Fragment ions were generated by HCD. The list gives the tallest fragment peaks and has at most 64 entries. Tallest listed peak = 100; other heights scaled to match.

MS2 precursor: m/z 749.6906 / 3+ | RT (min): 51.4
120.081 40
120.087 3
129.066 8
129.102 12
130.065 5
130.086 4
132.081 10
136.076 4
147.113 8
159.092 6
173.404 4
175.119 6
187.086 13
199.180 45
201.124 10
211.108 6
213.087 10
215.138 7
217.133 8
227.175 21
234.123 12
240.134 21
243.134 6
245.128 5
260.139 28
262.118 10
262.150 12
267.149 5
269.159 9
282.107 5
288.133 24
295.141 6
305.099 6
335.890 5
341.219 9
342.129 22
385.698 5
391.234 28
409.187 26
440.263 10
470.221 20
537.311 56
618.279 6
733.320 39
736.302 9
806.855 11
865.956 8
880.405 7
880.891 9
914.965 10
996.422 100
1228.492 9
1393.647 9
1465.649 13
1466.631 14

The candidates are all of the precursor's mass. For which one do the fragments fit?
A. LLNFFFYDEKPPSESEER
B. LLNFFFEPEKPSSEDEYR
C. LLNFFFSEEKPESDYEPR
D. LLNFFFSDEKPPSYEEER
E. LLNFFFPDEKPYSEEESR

Result: E, LLNFFFPDEKPYSEEESR. Series b and y, matched ions: 8 for A, 7 for B, 7 for C, 7 for D and 10 for E.

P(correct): 99%
Explained peaks:
996.422  y8
199.180  a2
120.081  Imm-F
733.320  y12 2+
409.187  internal NFF
342.129  internal PDE
227.175  b2
470.221  internal PDEK
1465.649  y12
262.150  y2
234.123  internal NF-CO
806.855  y13 2+
213.087  internal PD
262.118  internal NF
341.219  b3
736.302  y6
880.405  y14 2+
175.119  y1
618.279  y10-H2O 2+
295.141  internal FF
267.149  internal FF-CO
245.128  y2-NH3
136.076  Imm-Y